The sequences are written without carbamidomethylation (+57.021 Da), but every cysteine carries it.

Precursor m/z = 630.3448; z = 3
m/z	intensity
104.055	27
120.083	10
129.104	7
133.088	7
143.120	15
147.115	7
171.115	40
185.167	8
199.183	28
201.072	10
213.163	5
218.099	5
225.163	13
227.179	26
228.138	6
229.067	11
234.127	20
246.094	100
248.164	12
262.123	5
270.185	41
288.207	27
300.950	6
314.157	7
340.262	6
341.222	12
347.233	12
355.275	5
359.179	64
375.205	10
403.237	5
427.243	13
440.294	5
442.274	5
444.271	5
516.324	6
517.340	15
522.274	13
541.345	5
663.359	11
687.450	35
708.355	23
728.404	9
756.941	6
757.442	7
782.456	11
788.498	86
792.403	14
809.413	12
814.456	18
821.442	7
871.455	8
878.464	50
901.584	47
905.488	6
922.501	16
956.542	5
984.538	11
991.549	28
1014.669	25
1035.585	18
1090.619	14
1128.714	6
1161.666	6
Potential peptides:
1. NFDLRPAGIIEM(+15.99)LDLR 99%
Modified residues: oxidation on M12; Chemical formula: C83H137N23O25S; Bonds covered: 9 of 15
Identified fragments:
mz,ion
104.055,imm M
120.083,imm F
234.127,a2
262.123,b2
288.207,y2
403.237,y3
516.324,y4
663.359,y5
728.404,y6-64
756.941,y13^2+
757.442,y13^2+ iso1
782.456,y14-64^2+
792.403,y6
814.456,y14^2+
871.455,b8
905.488,y7
956.542,a9
984.538,b9
Another precursor seems to contribute: MNLLTGLGIVTK (2+), giving y1 147.115, b2 246.094, y2 248.164, y3 347.233, b3 359.179, y5 517.340, y7 687.450, y8 788.498, y9 901.584, y10 1014.669, y11 1128.714

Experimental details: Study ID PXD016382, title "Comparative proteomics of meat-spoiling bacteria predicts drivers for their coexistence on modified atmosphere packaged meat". Sample conditions: material: bacterial cells; medium: meat simulation medium; time: exponential growth phase. enzyme=trypsin. Measured on Q Exactive HF-X (HCD).